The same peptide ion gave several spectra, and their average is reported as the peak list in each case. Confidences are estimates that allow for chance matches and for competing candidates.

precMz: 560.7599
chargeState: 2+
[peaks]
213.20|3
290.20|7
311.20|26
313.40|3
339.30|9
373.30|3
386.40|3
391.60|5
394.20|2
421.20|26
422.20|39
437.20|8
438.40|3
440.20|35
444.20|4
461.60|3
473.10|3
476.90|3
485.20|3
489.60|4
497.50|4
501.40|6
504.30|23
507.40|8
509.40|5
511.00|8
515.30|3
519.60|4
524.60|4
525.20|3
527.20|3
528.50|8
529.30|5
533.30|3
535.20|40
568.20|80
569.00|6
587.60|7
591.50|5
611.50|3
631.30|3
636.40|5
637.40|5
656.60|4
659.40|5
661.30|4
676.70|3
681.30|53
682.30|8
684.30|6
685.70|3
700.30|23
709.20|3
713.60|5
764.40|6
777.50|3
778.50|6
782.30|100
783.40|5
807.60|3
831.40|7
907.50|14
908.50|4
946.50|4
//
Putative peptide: Q(pyro)GGITLM(ox)MDR (likely, 80%); Q(pyro)GGITLMM(ox)DR (unlikely, 20%)
Organism: Escherichia coli
Ion assignments for the leading candidate:
y2: 290.20
y3: 421.20
y4: 568.20
y5: 681.30
y6: 782.30
b4: 339.30
b5: 440.20
b7: 700.30
b8: 831.40
b9: 946.50
y6-H2O: 764.40
b5-H2O: 422.20
b6-H2O: 535.20
a4: 311.20
y6 iso1: 783.40

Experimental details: This sample is of Escherichia coli origin. Spectra were acquired by CID fragmentation. Expect fragment mass errors of up to 0.5 m/z.